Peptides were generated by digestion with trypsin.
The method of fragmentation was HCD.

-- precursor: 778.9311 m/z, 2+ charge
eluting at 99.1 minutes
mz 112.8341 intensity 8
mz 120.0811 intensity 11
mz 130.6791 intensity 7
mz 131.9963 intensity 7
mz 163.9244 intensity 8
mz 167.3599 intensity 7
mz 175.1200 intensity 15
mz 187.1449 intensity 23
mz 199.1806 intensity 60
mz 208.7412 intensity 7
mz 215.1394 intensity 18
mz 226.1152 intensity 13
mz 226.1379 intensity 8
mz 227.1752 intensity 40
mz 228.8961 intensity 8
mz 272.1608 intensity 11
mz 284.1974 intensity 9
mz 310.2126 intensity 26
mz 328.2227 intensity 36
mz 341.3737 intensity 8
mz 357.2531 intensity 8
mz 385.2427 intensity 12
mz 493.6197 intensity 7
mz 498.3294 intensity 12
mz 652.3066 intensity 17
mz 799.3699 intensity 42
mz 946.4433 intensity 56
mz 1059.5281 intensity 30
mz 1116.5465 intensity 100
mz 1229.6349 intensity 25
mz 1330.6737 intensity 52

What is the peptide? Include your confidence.
IITIGLFFSNFER 0.99

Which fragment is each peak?
175.1200 → y1
652.3066 → y5
799.3699 → y6
946.4433 → y7
1059.5281 → y8
1116.5465 → y9
1229.6349 → y10
1330.6737 → y11
227.1752 → b2
328.2227 → b3
498.3294 → b5
310.2126 → b3-H2O
199.1806 → a2
187.1449 → internal-IT-CO
215.1394 → internal-IT
272.1608 → internal-TIG
284.1974 → internal-IGL
385.2427 → internal-ITIG
120.0811 → imm(F)

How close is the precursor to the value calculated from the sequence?
Error +5.0 ppm vs. calculated m/z 778.9272.

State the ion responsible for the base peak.
m/z 1116.5465 is due to y9, that is, the last 9 residues (GLFFSNFER), charge 1+.